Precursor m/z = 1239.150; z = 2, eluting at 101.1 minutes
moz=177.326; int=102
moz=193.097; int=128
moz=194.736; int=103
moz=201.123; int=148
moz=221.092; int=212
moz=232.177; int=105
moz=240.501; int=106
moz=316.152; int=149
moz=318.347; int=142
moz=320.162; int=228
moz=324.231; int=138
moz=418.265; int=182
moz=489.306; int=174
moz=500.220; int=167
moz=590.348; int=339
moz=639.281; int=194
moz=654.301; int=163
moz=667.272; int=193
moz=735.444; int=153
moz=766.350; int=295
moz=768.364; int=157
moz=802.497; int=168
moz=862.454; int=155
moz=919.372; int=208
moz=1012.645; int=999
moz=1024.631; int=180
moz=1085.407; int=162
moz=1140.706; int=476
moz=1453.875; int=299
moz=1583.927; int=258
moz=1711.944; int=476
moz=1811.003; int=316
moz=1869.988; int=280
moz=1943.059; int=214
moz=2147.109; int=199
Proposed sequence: GYVTDMVEEDVVQPLLVTASAIK - 99%
Mods: none
Intensity explained: 64%
Peak annotations:
moz=177.326; int=102; assignment=?
moz=193.097; int=128; assignment=a(2)+
moz=194.736; int=103; assignment=?
moz=201.123; int=148; assignment=int(VT)
moz=221.092; int=212; assignment=b(2)+
moz=232.177; int=105; assignment=?
moz=240.501; int=106; assignment=?
moz=316.152; int=149; assignment=int(VTD)
moz=318.347; int=142; assignment=?
moz=320.162; int=228; assignment=b(3)+
moz=324.231; int=138; assignment=int(PLL)
moz=418.265; int=182; assignment=y(4)+
moz=489.306; int=174; assignment=y(5)+
moz=500.220; int=167; assignment=?
moz=590.348; int=339; assignment=y(6)+
moz=639.281; int=194; assignment=a(6)+
moz=654.301; int=163; assignment=?
moz=667.272; int=193; assignment=b(6)+
moz=735.444; int=153; assignment=?
moz=766.350; int=295; assignment=b(7)+
moz=768.364; int=157; assignment=?
moz=802.497; int=168; assignment=y(8)+
moz=862.454; int=155; assignment=?
moz=919.372; int=208; assignment=?
moz=1012.645; int=999; assignment=y(10)+
moz=1024.631; int=180; assignment=?
moz=1085.407; int=162; assignment=?
moz=1140.706; int=476; assignment=y(11)+
moz=1453.875; int=299; assignment=y(14)+
moz=1583.927; int=258; assignment=?
moz=1711.944; int=476; assignment=y(16)+
moz=1811.003; int=316; assignment=y(17)+
moz=1869.988; int=280; assignment=?
moz=1943.059; int=214; assignment=?
moz=2147.109; int=199; assignment=?

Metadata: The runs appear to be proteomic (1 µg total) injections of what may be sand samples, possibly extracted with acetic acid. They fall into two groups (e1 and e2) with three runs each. enzyme=trypsin. Fragment ions were generated by HCD.